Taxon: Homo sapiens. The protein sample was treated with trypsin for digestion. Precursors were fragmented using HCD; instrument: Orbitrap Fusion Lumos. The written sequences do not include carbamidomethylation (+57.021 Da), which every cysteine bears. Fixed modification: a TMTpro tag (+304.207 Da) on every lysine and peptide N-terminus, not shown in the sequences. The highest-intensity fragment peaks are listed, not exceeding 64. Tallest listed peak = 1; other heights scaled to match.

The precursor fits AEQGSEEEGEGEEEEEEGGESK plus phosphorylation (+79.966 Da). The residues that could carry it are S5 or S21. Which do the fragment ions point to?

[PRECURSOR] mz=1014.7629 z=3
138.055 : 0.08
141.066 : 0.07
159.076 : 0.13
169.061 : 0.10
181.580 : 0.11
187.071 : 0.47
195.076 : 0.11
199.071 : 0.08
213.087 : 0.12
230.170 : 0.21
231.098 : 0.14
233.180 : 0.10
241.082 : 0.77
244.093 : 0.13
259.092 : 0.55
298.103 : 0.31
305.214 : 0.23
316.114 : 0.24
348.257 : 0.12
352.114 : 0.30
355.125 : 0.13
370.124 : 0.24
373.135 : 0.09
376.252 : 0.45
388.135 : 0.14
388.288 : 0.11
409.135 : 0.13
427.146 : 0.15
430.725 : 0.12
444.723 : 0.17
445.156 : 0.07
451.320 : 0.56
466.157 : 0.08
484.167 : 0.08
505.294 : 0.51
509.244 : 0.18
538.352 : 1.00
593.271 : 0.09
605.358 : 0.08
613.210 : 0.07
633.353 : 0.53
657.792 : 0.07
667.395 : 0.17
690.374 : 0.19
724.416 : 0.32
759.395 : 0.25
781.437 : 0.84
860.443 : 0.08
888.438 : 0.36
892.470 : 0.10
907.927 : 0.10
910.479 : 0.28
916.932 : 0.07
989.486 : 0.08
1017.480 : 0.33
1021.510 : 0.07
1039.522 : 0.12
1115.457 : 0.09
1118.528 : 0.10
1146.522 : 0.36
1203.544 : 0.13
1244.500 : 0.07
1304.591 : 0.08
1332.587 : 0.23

So it is S5: AEQGS(+79.97)EEEGEGEEEEEEGGESK. Supporting ion data: y2 at 538.352, y4 at 724.416 and y5 at 781.437. Fit: S5, not S21.

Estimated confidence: confident, 99%
Peaks accounted for: 538.352: y2 | 781.437: y5 | 241.082: int EE-H2O | 451.320: y1 | 259.092: int EE | 633.353: b3 | 505.294: b2 | 187.071: int EG | 376.252: b1 | 1146.522: b8-H3PO4 | 888.438: b6-H3PO4 | 1017.480: b7-H3PO4 | 724.416: y4 | 298.103: int EEG-H2O | 910.479: y6 | 759.395: b5-H3PO4 | 370.124: int EEE-H2O | 316.114: int EEG | 1332.587: b10-H3PO4 | 305.214: intact tag | 690.374: b4 | 667.395: y3 | 231.098: int EE-CO | 388.135: int EEE | 244.093: int GEG | 1203.544: b9-H3PO4 | 159.076: int EG-CO | 1039.522: y7 | 348.257: a1 | 169.061: int EG-H2O | 892.470: y6-H2O | 1115.457: b7 | 373.135: int EGEG | 605.358: a3 | 1021.510: y7-H2O | 1244.500: b8 | 445.156: int EEEG